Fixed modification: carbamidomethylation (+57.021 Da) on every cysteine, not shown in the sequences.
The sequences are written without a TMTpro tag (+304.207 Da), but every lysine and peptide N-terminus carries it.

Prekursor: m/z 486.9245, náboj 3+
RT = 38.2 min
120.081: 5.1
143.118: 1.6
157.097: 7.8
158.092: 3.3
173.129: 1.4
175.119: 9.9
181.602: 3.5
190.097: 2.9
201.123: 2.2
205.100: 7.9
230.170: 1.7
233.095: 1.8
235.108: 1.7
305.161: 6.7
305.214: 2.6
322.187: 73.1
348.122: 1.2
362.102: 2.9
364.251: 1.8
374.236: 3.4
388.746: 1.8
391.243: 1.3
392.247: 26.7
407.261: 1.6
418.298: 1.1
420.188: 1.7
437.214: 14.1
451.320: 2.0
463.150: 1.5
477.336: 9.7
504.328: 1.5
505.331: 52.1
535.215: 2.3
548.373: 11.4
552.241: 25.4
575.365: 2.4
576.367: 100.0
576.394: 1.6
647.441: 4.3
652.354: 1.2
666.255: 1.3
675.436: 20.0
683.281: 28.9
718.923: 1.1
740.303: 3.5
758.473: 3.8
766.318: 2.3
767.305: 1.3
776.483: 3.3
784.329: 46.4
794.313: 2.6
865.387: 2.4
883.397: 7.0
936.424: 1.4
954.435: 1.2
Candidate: SLAVTMDDFR
P(correct): 99%
Modifications: only the fixed ones
Elemental formula: C57[13C]7H104N14[15N]2O20S
Calculated monoisotopic mass: 1457.7509 Da
Termini: one end was not made by the enzyme
Peak assignments:
120.081	immonium F
158.092	y1-17
173.129	internal VT-28
175.119	y1
201.123	internal VT
205.100	internal TM-28
233.095	internal TM
305.161	y2-17
305.214	whole tag
322.187	y2
348.122	internal TMD
362.102	internal MDD
364.251	a1
392.247	b1
420.188	y3-17
437.214	y3
463.150	internal TMDD
477.336	a2
505.331	b2
535.215	y4-17
548.373	a3
552.241	y4
576.367	b3
647.441	a4
666.255	y5-17
675.436	b4
683.281	y5
758.473	b5-18
766.318	y6-18
767.305	y6-17
776.483	b5
784.329	y6
865.387	y7-18
883.397	y7
936.424	y8-18
954.435	y8

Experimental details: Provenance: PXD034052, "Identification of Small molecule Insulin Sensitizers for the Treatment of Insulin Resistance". The sample analysed here came from Mus musculus. Conditions of this sample: multiplex: pooled TMTpro-16plex channels of mixed experimental conditions. Proteins were proteolysed with trypsin. Instrument used: Orbitrap Eclipse. Fragmentation used: HCD.